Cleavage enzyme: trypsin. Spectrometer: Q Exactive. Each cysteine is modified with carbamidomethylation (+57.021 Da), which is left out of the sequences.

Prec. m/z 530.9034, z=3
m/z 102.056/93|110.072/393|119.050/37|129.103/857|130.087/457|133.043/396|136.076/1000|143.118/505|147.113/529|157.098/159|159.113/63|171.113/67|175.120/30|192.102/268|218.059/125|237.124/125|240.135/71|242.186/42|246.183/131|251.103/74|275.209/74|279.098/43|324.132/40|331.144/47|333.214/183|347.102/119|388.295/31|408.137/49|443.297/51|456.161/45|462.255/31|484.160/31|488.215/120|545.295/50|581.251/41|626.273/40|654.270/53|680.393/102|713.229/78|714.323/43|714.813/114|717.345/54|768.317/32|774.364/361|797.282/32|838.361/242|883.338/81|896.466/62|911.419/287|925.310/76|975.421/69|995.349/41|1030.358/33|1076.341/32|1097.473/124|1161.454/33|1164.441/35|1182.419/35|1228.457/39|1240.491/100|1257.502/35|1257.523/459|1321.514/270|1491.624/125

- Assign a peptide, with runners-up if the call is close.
  VGICGEHGGDM(ox)ESVK [confident]

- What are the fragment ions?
  129.103 a2
147.113 y1
1257.523 y12-CH4SO
130.087 y1-NH3
133.043 immonium C(cam)
110.072 immonium H
774.364 y8-CH4SO
911.419 y9-CH4SO
1321.514 y12
838.361 y8
333.214 y3
157.098 b2
246.183 y2
1491.624 y14
488.215 y9^2
347.102 int(CGE)
102.056 immonium E
975.421 y9
717.345 y7-CH4SO
545.295 y5-CH4SO
331.144 int(GIC)
242.186 a3
581.251 y11^2
324.132 int(GEH)
462.255 y4
484.160 int(CGEH)

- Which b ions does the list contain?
  b2.

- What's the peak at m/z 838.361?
  m/z 838.361 is labelled y8, which refers to the last 8 residues (GGDMESVK), charge 1+.

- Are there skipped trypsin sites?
  No missed cleavages.